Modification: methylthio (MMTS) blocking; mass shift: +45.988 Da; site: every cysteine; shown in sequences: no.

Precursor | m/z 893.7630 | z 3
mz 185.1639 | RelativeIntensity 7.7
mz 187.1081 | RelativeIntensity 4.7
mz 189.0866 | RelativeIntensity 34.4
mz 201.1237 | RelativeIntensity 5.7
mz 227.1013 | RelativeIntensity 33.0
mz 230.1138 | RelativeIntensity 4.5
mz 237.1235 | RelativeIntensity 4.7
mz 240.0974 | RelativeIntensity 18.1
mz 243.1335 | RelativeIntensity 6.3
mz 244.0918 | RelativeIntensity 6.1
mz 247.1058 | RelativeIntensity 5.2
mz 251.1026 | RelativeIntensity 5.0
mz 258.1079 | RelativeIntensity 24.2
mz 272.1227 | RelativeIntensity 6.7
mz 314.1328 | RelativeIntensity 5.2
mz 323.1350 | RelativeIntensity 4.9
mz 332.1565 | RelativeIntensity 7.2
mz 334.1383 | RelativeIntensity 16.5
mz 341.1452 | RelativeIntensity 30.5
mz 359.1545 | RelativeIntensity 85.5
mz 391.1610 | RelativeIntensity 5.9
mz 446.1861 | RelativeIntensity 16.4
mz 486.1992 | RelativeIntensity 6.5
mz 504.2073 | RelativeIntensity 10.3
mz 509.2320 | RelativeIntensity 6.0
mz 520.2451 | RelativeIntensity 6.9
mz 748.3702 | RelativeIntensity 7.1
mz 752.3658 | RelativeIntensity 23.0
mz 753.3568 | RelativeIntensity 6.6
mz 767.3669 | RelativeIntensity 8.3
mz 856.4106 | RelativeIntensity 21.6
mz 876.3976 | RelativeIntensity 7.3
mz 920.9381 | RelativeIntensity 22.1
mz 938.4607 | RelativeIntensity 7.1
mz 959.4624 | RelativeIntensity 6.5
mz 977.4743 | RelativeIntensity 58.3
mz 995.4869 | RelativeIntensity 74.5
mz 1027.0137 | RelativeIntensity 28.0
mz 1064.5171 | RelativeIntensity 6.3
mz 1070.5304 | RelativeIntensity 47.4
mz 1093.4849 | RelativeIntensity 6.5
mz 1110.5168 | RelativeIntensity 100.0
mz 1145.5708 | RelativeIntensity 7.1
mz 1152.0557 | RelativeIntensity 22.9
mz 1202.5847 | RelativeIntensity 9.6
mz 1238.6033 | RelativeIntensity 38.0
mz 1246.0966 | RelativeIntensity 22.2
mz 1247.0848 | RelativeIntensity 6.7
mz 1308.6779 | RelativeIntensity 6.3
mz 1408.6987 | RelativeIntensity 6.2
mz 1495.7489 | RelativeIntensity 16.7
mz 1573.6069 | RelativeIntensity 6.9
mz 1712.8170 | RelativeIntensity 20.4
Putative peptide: STSTYSVIESESGLKN(deam)GSVSNNYVR
Match confidence: 0.99
Modified residues: deamidation on N16
Elemental formula: C112H179N31O45
Monoisotopic mass: 2678.2671 Da
Mass error: +0.0 ppm
Intensity explained: 70%
Cleavages seen: 15 of 24
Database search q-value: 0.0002
Protein match: Uncharacterized membrane protein TOS7 (TOS7, Q08157)
Matched peaks: internal-SV (187.1081), b_2 (189.0866), internal-IE (243.1335), internal-YS (251.1026), b_3-H2O (258.1079), b_4-H2O (359.1545), y_14²⁺ (748.3702), y_6 (752.3658), y_16²⁺ (856.4106), y_17²⁺ (920.9381), y_8 (938.4607), y_18²⁺ (977.4743), y_9 (995.4869), y_19²⁺ (1027.0137), y_20²⁺ (1070.5304), y_10-NH3 (1093.4849), y_10 (1110.5168), y_21²⁺ (1152.0557), y_22²⁺ (1202.5847), y_11 (1238.6033), y_23²⁺ (1246.0966), y_13 (1408.6987), y_14 (1495.7489)

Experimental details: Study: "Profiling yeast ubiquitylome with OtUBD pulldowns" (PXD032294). Sample: Saccharomyces cerevisiae. The study tests an affinity resin built from a high-affinity ubiquitin-binding domain (OtUBD) for enriching ubiquitylated proteins from budding yeast lysates. One experiment compares OtUBD resin with a control resin under native and denaturing lysis. A second compares OtUBD-enriched ubiquitylomes of wild-type yeast with E3 ligase deletion strains (bre1Δ, pib1Δ) by label-free quantitation. Sample details: material: whole cell lysate, affinity pulldown eluate; medium: YPD; time: mid-exponential phase. Enzyme: trypsin. The mass spectrometer was Q Exactive.